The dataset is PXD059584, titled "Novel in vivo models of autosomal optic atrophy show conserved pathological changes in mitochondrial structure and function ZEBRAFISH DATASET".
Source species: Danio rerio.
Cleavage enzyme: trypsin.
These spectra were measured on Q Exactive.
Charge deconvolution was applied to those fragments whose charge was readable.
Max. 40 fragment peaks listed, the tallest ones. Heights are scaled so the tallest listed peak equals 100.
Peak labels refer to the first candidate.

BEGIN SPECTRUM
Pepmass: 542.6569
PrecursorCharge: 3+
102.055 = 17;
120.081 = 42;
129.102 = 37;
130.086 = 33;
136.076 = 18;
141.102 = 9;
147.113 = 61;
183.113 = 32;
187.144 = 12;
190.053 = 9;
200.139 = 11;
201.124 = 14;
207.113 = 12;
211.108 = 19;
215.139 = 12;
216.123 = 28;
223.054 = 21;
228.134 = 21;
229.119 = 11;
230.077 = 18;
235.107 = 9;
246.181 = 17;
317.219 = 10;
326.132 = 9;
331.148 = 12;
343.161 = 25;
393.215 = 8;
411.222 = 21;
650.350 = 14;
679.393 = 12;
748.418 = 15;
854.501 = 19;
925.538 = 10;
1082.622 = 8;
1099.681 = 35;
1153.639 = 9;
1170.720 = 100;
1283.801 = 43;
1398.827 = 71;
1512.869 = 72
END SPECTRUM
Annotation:
  102.055 imm E
  129.102 y1-H2O
  130.086 y1-NH3
  147.113 y1
  200.139 a2
  201.124 internal-DL-CO
  211.108 b2-NH3
  228.134 b2
  229.119 internal-DL
  230.077 internal-ND
  246.181 y2
  317.219 y3
  326.132 b3-NH3
  343.161 b3
  1099.681 y10
  1170.720 y11
  1283.801 y12
  1398.827 y13
  1512.869 y14
Putative IDs:
#1 LNDLASAIRILEAVK | 0.99
Chemical formula: C72H128N20O22
Theoretical neutral mass: 1624.9512 Da
Error: -1.4 ppm
Cleavages seen: 8 of 14
Source protein: Cytochrome c oxidase subunit 5A, mitochondrial (cox5ab, A0A0R4IVC8)
Organism: Danio rerio
Observed mass: 1624.949 Da
Order not fixed by the main ion series: S6-E12